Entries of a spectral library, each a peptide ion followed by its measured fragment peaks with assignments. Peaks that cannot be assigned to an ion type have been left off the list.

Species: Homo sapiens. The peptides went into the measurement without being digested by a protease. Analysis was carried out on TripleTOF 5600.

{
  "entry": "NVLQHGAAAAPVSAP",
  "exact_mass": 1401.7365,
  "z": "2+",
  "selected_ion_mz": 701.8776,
  "masses": [1287.677,1269.656,1198.644,1129.619,933.485,862.449,791.411,773.406,720.379,649.337,470.257,467.246,373.205,284.160,266.151,116.071],
  "heights": [123,95,154,94,999,399,244,121,295,86,102,92,109,156,472,331],
  "annotation": ["b14","b14-H2O","b13-H2O","b12","b10","b9","b8","b8-H2O","b7","b6","y5","b10++","y4","int. PVS","int. PVS-H2O","y1"]
}
Confidence: 0.99